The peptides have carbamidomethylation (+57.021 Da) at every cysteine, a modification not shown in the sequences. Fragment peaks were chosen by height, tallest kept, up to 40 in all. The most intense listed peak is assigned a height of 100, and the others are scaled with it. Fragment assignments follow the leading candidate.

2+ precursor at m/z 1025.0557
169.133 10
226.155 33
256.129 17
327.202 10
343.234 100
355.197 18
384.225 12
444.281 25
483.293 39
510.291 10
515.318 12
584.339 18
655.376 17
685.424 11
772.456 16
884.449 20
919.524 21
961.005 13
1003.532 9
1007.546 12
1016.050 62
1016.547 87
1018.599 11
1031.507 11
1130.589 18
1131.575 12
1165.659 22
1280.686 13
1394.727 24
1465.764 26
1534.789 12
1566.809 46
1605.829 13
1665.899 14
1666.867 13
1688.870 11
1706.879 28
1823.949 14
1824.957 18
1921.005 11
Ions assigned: 226.155 [b2] | 256.129 [internal PSA] | 343.234 [y3] | 355.197 [internal PSAV] | 384.225 [b4] | 444.281 [y4] | 483.293 [b5] | 515.318 [y5] | 584.339 [b6] | 655.376 [b7] | 685.424 [y7] | 772.456 [y8] | 884.449 [b9] | 919.524 [y9] | 961.005 [y19(2+)] | 1016.050 [precursor-18(2+)] | 1016.547 [precursor-17(2+)] | 1018.599 [y10] | 1031.507 [b10] | 1130.589 [b11] | 1165.659 [y11] | 1280.686 [y12] | 1394.727 [y13] | 1465.764 [y14] | 1534.789 [b15] | 1566.809 [y15] | 1605.829 [b16] | 1688.870 [b17-18] | 1706.879 [b17] | 1823.949 [y18] | 1824.957 [y18 isotope] | 1921.005 [y19]
ID: KPSAVTANDFVFSGLATPVK 99%
Modifications: none
Mass error: +1.3 ppm
Observed mass: 2048.097 Da

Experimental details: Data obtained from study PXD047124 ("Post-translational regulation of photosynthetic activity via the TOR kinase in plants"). The biological material was derived from Nicotiana benthamiana. Recorded for this sample: material: leaf. The peptides result from digestion with trypsin. Spectra were recorded on Q Exactive using HCD fragmentation.